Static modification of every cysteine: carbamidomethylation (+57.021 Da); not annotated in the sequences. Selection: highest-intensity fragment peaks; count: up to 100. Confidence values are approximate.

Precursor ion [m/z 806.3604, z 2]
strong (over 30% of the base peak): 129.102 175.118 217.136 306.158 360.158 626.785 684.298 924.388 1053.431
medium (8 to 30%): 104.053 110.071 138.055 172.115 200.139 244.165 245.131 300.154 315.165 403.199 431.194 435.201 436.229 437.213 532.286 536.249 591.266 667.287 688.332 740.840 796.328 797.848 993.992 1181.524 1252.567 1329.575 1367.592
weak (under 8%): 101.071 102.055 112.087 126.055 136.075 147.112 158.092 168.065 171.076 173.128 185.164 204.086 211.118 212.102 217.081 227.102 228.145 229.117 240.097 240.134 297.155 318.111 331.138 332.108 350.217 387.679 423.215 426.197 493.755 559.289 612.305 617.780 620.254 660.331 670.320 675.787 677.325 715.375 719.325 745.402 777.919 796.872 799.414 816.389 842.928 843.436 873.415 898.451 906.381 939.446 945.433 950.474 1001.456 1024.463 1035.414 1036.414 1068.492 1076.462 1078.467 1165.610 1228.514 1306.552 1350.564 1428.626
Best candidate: MLDAKEQEMTEMR (firm)
Precursor error: -2.5 ppm
Share of listed intensity explained: 67%
Backbone bonds with an ion: 12 of 12
Protein's organism: Homo sapiens
Observed mass: 1610.706 Da
Residues the ladder does not order: none
Peak labels: [(1053.43, "y8"), (360.16, "b3"), (217.14, "a2"), (626.79, "y10(2+)"), (924.39, "y7"), (306.16, "y2"), (175.12, "y1"), (684.30, "y11(2+)"), (104.05, "immonium M"), (245.13, "b2"), (1367.59, "y11"), (431.19, "b4"), (667.29, "y5"), (796.33, "y6"), (1181.52, "y9"), (200.14, "internal AK"), (591.27, "y9(2+)"), (688.33, "b6"), (536.25, "y4"), (797.85, "precursor-17(2+)"), (1252.57, "y10"), (740.84, "y12(2+)"), (300.15, "internal LDA"), (315.17, "internal DAK"), (403.20, "a4"), (435.20, "y3"), (1036.41, "y8-18 iso1"), (1035.41, "y8-18"), (670.32, "b6-18"), (559.29, "b5"), (816.39, "b7"), (945.43, "b8"), (675.79, "y11-17(2+)"), (1076.46, "b9"), (229.12, "internal LD"), (1306.55, "b11"), (906.38, "y7-18"), (617.78, "y10-18(2+)"), (102.06, "immonium E"), (1350.56, "y11-17"), (101.07, "immonium Q"), (112.09, "immonium R-17"), (660.33, "a6"), (158.09, "y1-17")]

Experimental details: The sample comes from Homo sapiens. The sample: method: strong cation exchange fractionation; extract: strong cation exchange peptide fraction; fraction: SCX fraction 5. Cleaved with trypsin. Spectra were acquired by HCD fragmentation.